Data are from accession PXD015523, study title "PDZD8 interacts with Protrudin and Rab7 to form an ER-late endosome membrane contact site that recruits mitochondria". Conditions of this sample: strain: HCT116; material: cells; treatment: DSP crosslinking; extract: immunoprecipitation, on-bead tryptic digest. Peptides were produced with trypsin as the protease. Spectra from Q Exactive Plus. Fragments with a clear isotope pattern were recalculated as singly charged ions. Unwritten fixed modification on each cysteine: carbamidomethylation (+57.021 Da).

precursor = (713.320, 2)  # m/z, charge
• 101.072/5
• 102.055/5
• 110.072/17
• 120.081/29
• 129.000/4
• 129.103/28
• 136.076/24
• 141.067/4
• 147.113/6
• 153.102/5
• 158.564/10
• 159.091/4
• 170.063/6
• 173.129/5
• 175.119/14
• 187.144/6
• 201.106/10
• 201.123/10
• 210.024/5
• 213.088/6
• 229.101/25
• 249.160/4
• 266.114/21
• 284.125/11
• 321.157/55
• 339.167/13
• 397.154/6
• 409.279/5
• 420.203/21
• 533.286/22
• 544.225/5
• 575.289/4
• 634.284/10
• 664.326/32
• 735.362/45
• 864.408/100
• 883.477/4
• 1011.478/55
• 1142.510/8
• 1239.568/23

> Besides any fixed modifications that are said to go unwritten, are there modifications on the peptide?
No modifications to list.

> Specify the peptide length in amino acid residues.
Residue count: 12.

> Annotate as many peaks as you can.
175.12,y1
420.20,y3
533.29,y4
664.33,y5
735.36,y6
864.41,y7
1011.48,y8
1142.51,y9
1239.57,y10
284.13,b3
266.11,b3-H2O
397.15,b4-H2O
544.23,b5-H2O
102.06,a1
201.11,int. PM-CO
229.10,int. PM
120.08,imm F

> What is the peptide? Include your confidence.
1. EGPMFEAMIMNR: 0.99

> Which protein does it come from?
U2 snRNP-associated SURP motif-containing protein (U2SURP, O15042), residues 441 to 452.

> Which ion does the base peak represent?
The peak at m/z 864.408 is assigned to y7, which represents the last 7 residues (EAMIMNR), charge 1+.